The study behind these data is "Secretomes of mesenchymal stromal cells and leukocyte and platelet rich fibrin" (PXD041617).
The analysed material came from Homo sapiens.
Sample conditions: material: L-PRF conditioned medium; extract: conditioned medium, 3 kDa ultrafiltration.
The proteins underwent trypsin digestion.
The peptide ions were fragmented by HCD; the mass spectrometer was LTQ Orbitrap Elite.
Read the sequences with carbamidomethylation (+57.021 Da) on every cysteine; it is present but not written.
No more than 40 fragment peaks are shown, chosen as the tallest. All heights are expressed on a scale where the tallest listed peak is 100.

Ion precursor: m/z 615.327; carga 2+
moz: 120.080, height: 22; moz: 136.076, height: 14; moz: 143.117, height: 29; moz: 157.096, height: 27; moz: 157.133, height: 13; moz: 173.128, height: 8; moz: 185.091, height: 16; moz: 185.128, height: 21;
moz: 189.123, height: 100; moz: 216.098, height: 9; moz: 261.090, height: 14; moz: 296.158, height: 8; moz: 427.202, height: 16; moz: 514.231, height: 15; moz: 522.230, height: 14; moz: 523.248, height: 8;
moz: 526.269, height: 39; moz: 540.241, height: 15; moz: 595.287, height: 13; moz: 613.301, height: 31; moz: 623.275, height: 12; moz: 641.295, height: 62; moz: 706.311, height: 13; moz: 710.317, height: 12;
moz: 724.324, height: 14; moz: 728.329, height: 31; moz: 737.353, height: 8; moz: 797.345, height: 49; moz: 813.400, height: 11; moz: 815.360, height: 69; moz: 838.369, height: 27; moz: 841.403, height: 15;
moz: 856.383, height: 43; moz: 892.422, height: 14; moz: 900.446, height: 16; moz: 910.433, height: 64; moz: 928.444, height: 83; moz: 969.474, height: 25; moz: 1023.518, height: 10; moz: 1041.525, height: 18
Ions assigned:
mz,ion
189.12,y2
185.09,b2
514.23,b5
613.30,b6
728.33,b7
815.36,b8
928.44,b9
1041.53,b10
595.29,b6-H2O
710.32,b7-H2O
797.35,b8-H2O
910.43,b9-H2O
1023.52,b10-H2O
157.10,a2
900.45,a9
157.13,internal LA-CO
185.13,internal LA
296.16,internal PPT
427.20,internal PPTM
526.27,internal PPTMV
641.30,internal PPTMVD
Top candidate: SPPTMVDSLLAV
Match confidence: very high, 98%
Other possibilities: none in contention
Mods: none
Elemental formula: C54H92N12O18S
Calculated mass: 1228.6373 Da
Share of listed intensity explained: 69%
Bonds covered: 7 of 11
Organism: Homo sapiens
Specificity: one end was not made by the enzyme